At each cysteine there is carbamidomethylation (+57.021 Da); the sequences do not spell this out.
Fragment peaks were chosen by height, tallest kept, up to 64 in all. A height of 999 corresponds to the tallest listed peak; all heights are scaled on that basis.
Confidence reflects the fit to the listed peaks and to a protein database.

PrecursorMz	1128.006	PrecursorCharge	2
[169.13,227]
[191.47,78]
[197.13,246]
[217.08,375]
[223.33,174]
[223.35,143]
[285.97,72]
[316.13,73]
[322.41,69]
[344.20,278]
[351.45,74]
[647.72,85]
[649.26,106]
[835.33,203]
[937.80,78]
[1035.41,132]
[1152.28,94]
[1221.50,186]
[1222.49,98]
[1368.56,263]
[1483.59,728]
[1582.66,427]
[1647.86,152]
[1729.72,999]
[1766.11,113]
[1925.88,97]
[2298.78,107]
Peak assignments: y5 (649.26), y6 +W (835.33), y8 +AE (1035.41), y9 +W (1221.50), y10 +F (1368.56), y11 +D (1483.59), y12 +V (1582.66), y13 +F (1729.72), y15 +PV (1925.88), b2 +SE (217.08), int PV-CO (169.13), int PV (197.13), int PVF (344.20)
Top candidate: SELPVFVDFWAEWCGPCR, 99%
Matched intensity: 75%; Bonds covered: 10 of 17; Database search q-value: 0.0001; Source protein: Thioredoxin (trxA2, A0A060HW80)

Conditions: Sample origin: Nitrososphaera viennensis EN76. The sample: strain: EN76; material: cells; treatment: copper limitation (TETA chelator); time: 13 days; extract: TRIzol protein extract. Cleaved with trypsin. Instrument: Q Exactive Plus. Peaks come from MaxQuant's processed lists, in which most multiply charged fragments are given as 1+.